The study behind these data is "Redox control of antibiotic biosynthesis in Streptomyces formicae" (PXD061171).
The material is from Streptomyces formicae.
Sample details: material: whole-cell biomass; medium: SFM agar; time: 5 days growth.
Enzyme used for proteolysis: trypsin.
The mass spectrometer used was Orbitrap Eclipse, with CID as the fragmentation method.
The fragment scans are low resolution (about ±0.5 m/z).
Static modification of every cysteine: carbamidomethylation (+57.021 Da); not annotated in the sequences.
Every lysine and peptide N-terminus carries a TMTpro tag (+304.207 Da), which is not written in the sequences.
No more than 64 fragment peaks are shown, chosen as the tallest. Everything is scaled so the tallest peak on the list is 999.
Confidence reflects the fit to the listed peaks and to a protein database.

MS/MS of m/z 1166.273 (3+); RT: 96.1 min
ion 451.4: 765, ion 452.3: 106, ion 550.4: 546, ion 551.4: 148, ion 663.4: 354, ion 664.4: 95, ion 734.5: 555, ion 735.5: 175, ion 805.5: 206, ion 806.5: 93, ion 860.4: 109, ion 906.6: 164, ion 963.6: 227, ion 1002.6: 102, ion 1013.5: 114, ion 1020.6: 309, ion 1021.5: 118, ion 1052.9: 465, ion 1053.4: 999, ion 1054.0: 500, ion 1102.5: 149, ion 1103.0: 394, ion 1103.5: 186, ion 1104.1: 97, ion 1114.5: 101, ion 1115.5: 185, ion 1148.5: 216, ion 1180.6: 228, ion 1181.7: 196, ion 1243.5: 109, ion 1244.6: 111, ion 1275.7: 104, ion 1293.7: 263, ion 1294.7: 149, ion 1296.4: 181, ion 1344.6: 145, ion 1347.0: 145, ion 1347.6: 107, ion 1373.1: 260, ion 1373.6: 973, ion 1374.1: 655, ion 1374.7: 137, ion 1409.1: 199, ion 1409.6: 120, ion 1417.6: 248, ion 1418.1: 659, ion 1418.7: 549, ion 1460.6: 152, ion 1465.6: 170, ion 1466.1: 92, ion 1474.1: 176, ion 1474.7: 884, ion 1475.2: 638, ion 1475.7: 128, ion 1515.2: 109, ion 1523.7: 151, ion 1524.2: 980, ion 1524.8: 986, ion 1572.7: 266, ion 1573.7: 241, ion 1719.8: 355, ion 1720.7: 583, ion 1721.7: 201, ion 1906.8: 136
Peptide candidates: {"TTFTEETETDLFGEQAVLCGGTAALVK": "99%"}
Mods: only the fixed ones; Theoretical neutral mass: 3495.7940 Da; Share of listed intensity explained: 56%; Bonds covered: 17 of 26; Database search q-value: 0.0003; Measured neutral mass: 3495.797 Da; Stretches of unproven order: T1-E6, D10-L11, G13-A16
Ion assignments:
- 1053.4: b16^2
- 1524.2: b26^2
- 1474.7: b25^2
- 451.4: y1
- 1418.1: b24^2
- 734.5: y4
- 550.4: y2
- 1103.0: b17^2
- 1719.8: b12
- 663.4: y3
- 1020.6: y8
- 1572.7: b11
- 1293.7: y10
- 1373.1: b23-18^2
- 1573.7: b11 iso1
- 1180.6: y9
- 963.6: y7
- 805.5: y5
- 1181.7: y9 iso1
- 1296.4: b21^2
- 735.5: y4 iso1
- 906.6: y6
- 1294.7: y10 iso1
- 551.4: y2 iso1
- 1344.6: b9
- 1347.0: b22^2
- 1021.5: y8 iso1
- 1013.5: b6
- 1243.5: b8
- 452.3: y1 iso1
- 1275.7: y10-18
- 1002.6: y8-18
- 1114.5: b7
- 664.4: y3 iso1
- 806.5: y5 iso1